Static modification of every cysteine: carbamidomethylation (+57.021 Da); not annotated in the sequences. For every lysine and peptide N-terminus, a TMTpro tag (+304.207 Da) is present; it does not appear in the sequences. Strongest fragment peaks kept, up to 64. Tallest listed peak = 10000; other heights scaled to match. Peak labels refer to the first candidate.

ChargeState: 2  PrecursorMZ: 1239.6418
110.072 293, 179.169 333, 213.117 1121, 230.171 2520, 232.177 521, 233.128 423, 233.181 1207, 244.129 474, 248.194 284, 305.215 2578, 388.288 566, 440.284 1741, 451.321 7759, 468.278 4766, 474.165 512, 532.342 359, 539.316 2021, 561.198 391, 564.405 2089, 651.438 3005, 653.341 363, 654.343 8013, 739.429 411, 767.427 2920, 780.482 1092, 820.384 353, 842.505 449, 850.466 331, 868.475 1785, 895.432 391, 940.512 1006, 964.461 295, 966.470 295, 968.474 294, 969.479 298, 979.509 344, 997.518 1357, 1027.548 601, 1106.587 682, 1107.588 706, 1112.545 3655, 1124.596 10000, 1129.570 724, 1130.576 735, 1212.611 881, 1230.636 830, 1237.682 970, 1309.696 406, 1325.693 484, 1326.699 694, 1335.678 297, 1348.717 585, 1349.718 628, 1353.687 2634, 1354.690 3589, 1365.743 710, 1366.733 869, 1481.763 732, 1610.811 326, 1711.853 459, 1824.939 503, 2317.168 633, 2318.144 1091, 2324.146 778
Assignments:
m/z 451.321: y1
m/z 564.405: y2
m/z 651.438: y3
m/z 780.482: y4
m/z 940.512: y5
m/z 1027.548: y6
m/z 1124.596: y7
m/z 1237.682: y8
m/z 1365.743: y9
m/z 468.278: b1
m/z 539.316: b2
m/z 654.343: b3
m/z 767.427: b4
m/z 868.475: b5
m/z 997.518: b6
m/z 1112.545: b7
m/z 1353.687: b9
m/z 1106.587: y7-H2O
m/z 1348.717: y9-NH3
m/z 850.466: b5-H2O
m/z 979.509: b6-H2O
m/z 1335.678: b9-H2O
m/z 440.284: a1
m/z 739.429: a4
m/z 1325.693: a9
m/z 1230.636: prec-NH3(2+)
m/z 474.165: PSCE internal
m/z 561.198: PSCES internal
m/z 305.215: whole tag
m/z 1107.588: y7-H2O isotope
m/z 1326.699: a9 isotope
m/z 1349.718: y9-NH3 isotope
m/z 1354.690: b9 isotope
Best match: YADLTEDQLPSCESLK with an M+1 precursor - 85%; alternatively YADLTEDQ(deam)LPSCESLK - 5%
Modified residues: only the fixed ones; Formula: C95[13C]14H175N21[15N]4O37S; Theoretical neutral mass: 2476.2653 Da; Intensity explained: 78%; Bonds covered: 15 of 15; Stretches of unproven order: none

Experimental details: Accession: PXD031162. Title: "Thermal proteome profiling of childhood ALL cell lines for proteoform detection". organism=Homo sapiens. Sample details: material: cells; health: childhood B cell precursor acute lymphoblastic leukemia; extract: soluble protein after heat treatment; fraction: 55. Cleavage enzyme: trypsin. Instrument = Q Exactive HF; fragmentation = HCD.